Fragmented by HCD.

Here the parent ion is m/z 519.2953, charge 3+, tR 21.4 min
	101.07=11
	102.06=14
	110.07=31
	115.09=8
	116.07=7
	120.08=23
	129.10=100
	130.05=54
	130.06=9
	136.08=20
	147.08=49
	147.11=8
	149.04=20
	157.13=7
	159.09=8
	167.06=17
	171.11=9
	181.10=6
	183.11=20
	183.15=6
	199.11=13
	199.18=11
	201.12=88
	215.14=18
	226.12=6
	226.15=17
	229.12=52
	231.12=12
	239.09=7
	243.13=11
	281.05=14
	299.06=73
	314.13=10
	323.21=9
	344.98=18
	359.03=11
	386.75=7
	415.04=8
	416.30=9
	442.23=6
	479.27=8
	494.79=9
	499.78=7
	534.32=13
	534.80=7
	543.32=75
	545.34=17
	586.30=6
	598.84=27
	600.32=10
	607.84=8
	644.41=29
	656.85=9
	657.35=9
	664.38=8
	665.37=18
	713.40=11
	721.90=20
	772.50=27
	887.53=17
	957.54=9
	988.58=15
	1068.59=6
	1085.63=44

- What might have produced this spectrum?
  IDIEPTDKVERIK (0.99)

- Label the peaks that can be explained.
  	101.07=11 ?
	102.06=14 immonium E
	110.07=31 ?
	115.09=8 ?
	116.07=7 ?
	120.08=23 ?
	129.10=100 y1-H2O
	130.05=54 ?
	130.06=9 ?
	136.08=20 ?
	147.08=49 ?
	147.11=8 y1
	149.04=20 ?
	157.13=7 ?
	159.09=8 ?
	167.06=17 ?
	171.11=9 internal PT-CO
	181.10=6 internal PT-H2O
	183.11=20 ?
	183.15=6 ?
	199.11=13 internal PT
	199.18=11 ?
	201.12=88 a2
	215.14=18 internal IE-CO
	226.12=6 ?
	226.15=17 ?
	229.12=52 b2
	231.12=12 ?
	239.09=7 ?
	243.13=11 internal IE
	281.05=14 ?
	299.06=73 ?
	314.13=10 internal PTD
	323.21=9 ?
	344.98=18 ?
	359.03=11 ?
	386.75=7 y6++
	415.04=8 ?
	416.30=9 y3
	442.23=6 internal PTDK
	479.27=8 ?
	494.79=9 y8++
	499.78=7 ?
	534.32=13 y9-H2O++
	534.80=7 y9-NH3++
	543.32=75 y9++
	545.34=17 y4
	586.30=6 ?
	598.84=27 y10-H2O++
	600.32=10 ?
	607.84=8 y10++
	644.41=29 y5
	656.85=9 ?
	657.35=9 ?
	664.38=8 y11++
	665.37=18 ?
	713.40=11 ?
	721.90=20 y12++
	772.50=27 y6
	887.53=17 y7
	957.54=9 ?
	988.58=15 y8
	1068.59=6 y9-NH3
	1085.63=44 y9

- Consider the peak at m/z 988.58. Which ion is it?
  Assignment for m/z 988.58: y8, i.e. the last 8 residues (TDKVERIK), charge 1+.

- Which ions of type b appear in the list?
  b2.

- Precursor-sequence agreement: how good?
  The theoretical m/z is 519.2945, which gives an error of +1.5 ppm.

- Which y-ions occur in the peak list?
  y1, y3, y4, y5, y6, y7, y8, y9, y10, y11 and y12.